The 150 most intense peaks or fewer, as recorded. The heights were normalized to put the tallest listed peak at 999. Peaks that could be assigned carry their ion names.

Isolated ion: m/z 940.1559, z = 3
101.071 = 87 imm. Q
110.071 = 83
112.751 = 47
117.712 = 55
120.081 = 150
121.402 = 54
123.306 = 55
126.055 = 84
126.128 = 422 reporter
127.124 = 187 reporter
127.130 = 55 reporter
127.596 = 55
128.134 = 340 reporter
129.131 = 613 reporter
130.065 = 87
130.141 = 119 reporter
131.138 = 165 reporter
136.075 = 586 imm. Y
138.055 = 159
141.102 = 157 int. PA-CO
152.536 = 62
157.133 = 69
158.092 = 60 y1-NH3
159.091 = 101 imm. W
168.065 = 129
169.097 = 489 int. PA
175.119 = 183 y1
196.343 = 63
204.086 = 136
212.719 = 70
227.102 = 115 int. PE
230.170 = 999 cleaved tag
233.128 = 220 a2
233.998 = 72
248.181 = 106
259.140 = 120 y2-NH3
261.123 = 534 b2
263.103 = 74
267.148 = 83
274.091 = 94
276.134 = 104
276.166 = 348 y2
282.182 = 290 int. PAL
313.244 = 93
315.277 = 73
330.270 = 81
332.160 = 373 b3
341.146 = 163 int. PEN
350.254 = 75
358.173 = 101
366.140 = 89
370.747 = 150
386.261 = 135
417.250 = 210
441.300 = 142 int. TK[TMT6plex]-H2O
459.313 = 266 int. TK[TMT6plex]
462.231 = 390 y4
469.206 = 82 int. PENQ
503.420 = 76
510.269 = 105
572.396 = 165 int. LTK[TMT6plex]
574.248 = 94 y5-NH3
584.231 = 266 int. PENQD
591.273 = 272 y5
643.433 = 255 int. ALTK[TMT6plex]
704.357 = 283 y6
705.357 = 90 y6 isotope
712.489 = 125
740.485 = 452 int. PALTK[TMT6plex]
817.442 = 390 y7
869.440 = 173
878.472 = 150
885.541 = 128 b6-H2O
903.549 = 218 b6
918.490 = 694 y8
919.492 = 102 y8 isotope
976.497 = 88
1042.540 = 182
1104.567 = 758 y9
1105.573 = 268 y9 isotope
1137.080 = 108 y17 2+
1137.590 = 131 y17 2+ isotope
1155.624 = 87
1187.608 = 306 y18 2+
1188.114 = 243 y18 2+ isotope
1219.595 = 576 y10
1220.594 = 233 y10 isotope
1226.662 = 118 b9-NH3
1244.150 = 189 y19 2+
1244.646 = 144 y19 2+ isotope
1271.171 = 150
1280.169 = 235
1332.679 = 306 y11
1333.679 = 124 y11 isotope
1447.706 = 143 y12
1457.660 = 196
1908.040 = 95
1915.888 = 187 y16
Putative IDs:
- YPALTK[TMT6plex]PENQDIDWTLLEGETR [high, 99%]
Mods: a TMT 6/10/11-plex tag on K6
Calculated monoisotopic mass: 2817.4388 Da
Matched intensity: 76%
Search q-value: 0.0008
From protein: Plastin-3 (PLS3, A0ABI7VY50)
Protein's organism: Felis catus

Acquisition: The sample was sourced from Felis catus. Conditions of this sample: material: kidney medulla. Enzymatic digestion was performed using trypsin. Instrument used: Orbitrap Fusion Lumos.